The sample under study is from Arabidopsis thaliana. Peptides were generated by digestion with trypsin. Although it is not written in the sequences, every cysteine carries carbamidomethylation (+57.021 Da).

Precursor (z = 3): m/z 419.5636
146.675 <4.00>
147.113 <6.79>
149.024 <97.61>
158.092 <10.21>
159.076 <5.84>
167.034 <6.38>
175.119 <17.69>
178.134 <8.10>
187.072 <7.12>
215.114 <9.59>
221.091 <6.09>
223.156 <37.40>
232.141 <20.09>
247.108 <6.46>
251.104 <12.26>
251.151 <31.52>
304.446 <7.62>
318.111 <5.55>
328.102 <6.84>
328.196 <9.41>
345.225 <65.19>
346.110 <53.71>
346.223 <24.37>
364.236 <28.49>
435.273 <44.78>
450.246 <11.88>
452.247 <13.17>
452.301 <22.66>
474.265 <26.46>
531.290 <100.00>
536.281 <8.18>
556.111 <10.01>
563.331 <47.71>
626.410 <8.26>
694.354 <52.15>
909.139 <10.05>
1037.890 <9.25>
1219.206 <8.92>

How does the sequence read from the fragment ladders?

The precursor appears at m/z 419.5636 with charge 3+; its neutral mass is 1255.669 Da.

y ladder, read from the C-terminal end, beginning with water plus a proton (19.018):
y1 175.119: +156.101 = R
y2 232.141: +57.022 = G
y3 345.225: +113.084 = L/I
y4 474.265: +129.040 = E
y5 531.290: +57.025 = G
y6 694.354: +163.064 = Y
From the last y ion to the whole peptide (MH+): 562.32 = an unread stretch

b ions in order from the N-terminus, measured from a proton (1.007):
b2 251.151: +250.144 = a gap, perhaps H + L/I
b3 364.236: +113.085 = L/I
b4 435.273: +71.037 = A
b5 563.331: +128.058 = Q

Result: [250.144]LAQYGELGR, incomplete where a mass is shown. L stands for leucine or isoleucine, which have the same mass.

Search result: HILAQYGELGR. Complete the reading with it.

The gap of 250.144 is HI, calculated 250.143.
Peptide mass: 1255.667 Da (calculated).

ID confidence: 99%
Labelled peaks: y1-NH3 (158.092) | int. GE-CO (159.076) | y1 (175.119) | int. GE (187.072) | y2-NH3 (215.114) | int. YG (221.091) | a2 (223.156) | y2 (232.141) | b2 (251.151) | y3-NH3 (328.196) | y3 (345.225) | b3-H2O (346.223) | b3 (364.236) | b4 (435.273) | y4 (474.265) | y5 (531.290) | b5 (563.331) | y6 (694.354)